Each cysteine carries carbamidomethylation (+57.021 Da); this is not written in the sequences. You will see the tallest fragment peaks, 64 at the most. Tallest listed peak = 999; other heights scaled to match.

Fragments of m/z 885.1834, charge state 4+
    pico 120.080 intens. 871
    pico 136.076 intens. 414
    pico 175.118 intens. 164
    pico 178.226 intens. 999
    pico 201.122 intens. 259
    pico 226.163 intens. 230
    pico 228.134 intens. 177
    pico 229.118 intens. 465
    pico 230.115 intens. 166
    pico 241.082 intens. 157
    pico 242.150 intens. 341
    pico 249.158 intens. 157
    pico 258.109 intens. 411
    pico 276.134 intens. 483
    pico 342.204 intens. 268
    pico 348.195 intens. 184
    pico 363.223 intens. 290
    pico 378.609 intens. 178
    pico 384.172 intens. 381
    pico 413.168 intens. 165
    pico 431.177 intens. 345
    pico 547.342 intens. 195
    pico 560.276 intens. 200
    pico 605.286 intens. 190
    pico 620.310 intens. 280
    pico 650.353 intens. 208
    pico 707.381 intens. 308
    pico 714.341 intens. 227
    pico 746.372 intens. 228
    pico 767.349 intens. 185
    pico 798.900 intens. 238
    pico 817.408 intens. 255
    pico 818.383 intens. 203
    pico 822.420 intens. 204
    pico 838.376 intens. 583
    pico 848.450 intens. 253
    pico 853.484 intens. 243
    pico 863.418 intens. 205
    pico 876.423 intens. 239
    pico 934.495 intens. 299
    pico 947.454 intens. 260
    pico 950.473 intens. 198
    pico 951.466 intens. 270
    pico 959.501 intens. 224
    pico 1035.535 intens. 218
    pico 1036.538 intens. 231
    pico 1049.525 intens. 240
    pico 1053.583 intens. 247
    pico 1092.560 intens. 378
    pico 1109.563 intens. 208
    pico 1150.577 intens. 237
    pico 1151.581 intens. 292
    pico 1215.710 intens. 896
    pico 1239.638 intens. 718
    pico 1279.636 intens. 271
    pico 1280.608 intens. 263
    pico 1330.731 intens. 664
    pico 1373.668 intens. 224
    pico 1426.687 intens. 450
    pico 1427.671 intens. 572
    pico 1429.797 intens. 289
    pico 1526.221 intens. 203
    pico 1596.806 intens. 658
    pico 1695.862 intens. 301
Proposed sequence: FQSSAVM(+15.99)ALQEASEAYLVGLFEDTNLCAIHAK(+8.01)
Estimated probability: 99%
Calculated mass: 3536.7047 Da
Error: -0.1 ppm
Intensity explained: 38%
Protein: Histone H3.2 (H3C15, Q71DI3)
Taxon: Homo sapiens
Neutral mass: 3536.704 Da
Annotation:
120.08: immonium F
136.08: immonium Y
226.16: y2
276.13: b2
348.20: internal-AYL
363.22: y3
547.34: y5
620.31: b6
707.38: y6
767.35: b7
798.90: y14++
838.38: b8
848.45: y15++
934.50: y8
951.47: b9
1035.54: y9
1036.54: y9 M+1
1150.58: y10
1151.58: y10 M+1
1279.64: y11
1426.69: y12
1596.81: y14
1695.86: y15

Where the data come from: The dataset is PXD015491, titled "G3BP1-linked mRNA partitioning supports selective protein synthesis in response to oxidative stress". The sample originates from Homo sapiens. Experimental condition: strain: PC-3; material: cells; extract: streptavidin pull-down of APEX-biotinylated proteins; silac mix: light empty-vector APEX control and heavy APEX-G3BP1. For digestion, trypsin was used. MS instrument: Orbitrap Fusion Lumos | fragmentation: HCD.